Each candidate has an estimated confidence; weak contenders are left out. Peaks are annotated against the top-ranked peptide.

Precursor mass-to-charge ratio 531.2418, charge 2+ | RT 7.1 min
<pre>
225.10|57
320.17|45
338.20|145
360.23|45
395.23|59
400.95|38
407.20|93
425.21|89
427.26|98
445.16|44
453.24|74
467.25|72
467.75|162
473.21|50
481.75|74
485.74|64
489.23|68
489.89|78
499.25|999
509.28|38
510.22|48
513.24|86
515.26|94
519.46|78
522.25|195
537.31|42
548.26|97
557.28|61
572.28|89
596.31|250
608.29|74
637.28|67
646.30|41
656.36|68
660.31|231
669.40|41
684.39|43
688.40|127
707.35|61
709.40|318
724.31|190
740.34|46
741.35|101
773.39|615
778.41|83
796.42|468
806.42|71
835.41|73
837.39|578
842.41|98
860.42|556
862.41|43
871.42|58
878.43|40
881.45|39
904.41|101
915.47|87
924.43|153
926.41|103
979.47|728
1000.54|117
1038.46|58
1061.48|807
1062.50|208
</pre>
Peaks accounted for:
* 499.25 = prec-CH4SO(2+)
* 1061.48 = prec
* 773.39 = y7-CH4SO
* 837.39 = y7
* 660.31 = y6-CH4SO
* 522.25 = prec-H2O(2+)
* 724.31 = y6
* 924.43 = y8
* 407.20 = b4-H2O
* 425.21 = b4
* 637.28 = y5
* 225.10 = b2
* 473.21 = y4-NH3
* 740.34 = b7
* 320.17 = b3-H2O
Rank 1: HSISM[Oxidation]PAM[Oxidation]R
Certainty: 99%
Modifications: oxidation on M5 and oxidation on M8 | Molecular formula: C42H72N14O14S2 | Matched intensity: 42% | Observed mass: 1060.469 Da | Stretches of unproven order: M5-A7, M8-R9

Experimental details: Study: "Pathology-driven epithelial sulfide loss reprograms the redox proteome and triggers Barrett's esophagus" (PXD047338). organism=Homo sapiens. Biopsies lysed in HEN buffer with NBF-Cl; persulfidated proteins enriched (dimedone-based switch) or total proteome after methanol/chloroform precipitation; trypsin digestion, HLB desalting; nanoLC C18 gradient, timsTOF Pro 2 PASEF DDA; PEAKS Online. Experimental condition: material: esophageal biopsy. The proteins underwent trypsin digestion. Spectra were acquired on timsTOF Pro 2.